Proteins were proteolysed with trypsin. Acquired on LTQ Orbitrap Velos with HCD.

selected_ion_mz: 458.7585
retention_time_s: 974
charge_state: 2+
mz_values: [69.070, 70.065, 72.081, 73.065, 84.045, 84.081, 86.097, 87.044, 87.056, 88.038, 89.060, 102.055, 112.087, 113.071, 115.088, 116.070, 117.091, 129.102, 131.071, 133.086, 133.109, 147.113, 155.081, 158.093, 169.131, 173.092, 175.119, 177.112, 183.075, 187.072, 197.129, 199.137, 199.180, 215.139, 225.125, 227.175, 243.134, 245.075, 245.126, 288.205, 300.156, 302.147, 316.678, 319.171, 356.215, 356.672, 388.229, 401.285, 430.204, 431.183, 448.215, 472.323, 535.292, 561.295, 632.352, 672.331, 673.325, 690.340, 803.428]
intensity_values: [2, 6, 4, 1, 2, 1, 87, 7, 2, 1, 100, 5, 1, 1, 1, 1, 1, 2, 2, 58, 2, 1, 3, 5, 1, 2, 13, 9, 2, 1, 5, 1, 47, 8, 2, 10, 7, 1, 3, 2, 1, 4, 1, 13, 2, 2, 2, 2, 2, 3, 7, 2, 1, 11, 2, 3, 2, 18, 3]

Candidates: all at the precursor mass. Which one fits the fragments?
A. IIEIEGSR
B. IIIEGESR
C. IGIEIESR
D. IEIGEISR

Candidate A, IIEIEGSR.

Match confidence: confident
Annotated peaks: 175.119 (y1); 319.171 (y3); 448.215 (y4); 561.295 (y5); 690.340 (y6); 803.428 (y7); 227.175 (b2); 356.215 (b3); 158.093 (y1-NH3); 245.126 (y2-NH3); 302.147 (y3-NH3); 430.204 (y4-H2O); 431.183 (y4-NH3); 672.331 (y6-H2O); 673.325 (y6-NH3); 199.180 (a2); 187.072 (EG internal); 215.139 (IE-CO internal); 225.125 (IE-H2O internal); 243.134 (IE internal); 300.156 (IEG internal); 84.045 (imm(E-H2O)); 86.097 (imm(L/I)); 102.055 (imm(E)); 112.087 (imm(R-NH3))